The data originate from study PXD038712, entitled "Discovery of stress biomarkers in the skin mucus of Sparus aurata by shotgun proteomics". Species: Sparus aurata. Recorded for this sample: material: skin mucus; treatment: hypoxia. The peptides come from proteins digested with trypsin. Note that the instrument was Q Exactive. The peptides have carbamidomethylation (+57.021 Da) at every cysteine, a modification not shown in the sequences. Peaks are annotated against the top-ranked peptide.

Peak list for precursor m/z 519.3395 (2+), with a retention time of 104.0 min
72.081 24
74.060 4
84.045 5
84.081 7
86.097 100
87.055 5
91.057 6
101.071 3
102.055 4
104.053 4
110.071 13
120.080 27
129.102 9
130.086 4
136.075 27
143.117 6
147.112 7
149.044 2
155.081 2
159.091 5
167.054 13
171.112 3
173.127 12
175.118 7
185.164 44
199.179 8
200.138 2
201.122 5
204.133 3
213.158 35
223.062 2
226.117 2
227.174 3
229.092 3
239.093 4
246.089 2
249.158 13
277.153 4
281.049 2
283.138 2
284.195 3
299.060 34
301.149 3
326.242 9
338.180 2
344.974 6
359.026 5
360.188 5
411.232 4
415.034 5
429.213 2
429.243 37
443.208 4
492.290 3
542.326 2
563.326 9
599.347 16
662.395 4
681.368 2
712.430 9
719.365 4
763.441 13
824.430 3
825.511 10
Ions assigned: 72.081 (imm. V), 84.081 (imm. K-NH3), 86.097 (imm. L/I), 129.102 (y1-H2O), 130.086 (y1-NH3), 143.117 (LG-CO internal), 147.112 (y1), 155.081 (PG internal), 171.112 (LG internal), 185.164 (a2), 199.179 (LL-CO internal), 204.133 (y2), 213.158 (b2), 226.117 (PGA internal), 227.174 (LL internal), 283.138 (PGAG internal), 284.195 (LLG internal), 326.242 (b3), 429.243 (y5), 542.326 (y6), 599.347 (y7), 712.430 (y8), 825.511 (y9)
Match: IVLLGLPGAGK
Certainty: 0.99
PTMs: none | Monoisotopic mass: 1036.6645 Da | Backbone bonds with an ion: 7 of 10 | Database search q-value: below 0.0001 | Residues the ladder does not order: I1-V2, P7-A9